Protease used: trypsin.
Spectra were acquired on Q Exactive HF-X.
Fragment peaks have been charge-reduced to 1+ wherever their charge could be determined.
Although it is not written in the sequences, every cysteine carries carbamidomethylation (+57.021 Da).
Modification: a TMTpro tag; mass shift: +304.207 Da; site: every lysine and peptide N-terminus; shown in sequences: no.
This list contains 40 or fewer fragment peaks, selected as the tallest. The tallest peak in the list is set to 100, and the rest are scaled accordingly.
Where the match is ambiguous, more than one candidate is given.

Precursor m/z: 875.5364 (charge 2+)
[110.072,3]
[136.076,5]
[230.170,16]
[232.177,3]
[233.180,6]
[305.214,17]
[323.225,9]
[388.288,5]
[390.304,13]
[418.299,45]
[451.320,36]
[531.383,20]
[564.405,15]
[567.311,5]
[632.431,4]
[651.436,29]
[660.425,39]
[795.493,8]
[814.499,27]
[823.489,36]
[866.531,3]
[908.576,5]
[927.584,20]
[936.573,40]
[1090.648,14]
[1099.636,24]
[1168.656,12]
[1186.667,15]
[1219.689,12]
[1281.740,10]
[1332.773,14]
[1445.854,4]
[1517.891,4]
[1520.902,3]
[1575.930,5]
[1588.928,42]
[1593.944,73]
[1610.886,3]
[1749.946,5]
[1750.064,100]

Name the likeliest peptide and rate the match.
{"LLEYLYSLK": "99%"}

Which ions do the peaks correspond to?
m/z 136.076: immonium Y
m/z 305.214: whole tag
m/z 390.304: a1
m/z 418.299: b1
m/z 451.320: y1
m/z 531.383: b2
m/z 564.405: y2
m/z 632.431: a3
m/z 651.436: y3
m/z 660.425: b3
m/z 795.493: a4
m/z 814.499: y4
m/z 823.489: b4
m/z 866.531: precursor-H2O²⁺
m/z 908.576: a5
m/z 927.584: y5
m/z 936.573: b5
m/z 1090.648: y6
m/z 1099.636: b6
m/z 1168.656: b7-H2O
m/z 1186.667: b7
m/z 1219.689: y7
m/z 1281.740: b8-H2O
m/z 1332.773: y8
m/z 1750.064: precursor

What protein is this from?
Protein farnesyltransferase subunit beta (LOC103049019, A0A9F2WIE5), residues 129 to 137.

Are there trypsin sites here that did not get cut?
Missed sites: 0.

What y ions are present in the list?
y1, y2, y3, y4, y5, y6, y7 and y8.

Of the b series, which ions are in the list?
b1, b2, b3, b4, b5, b6 and b7.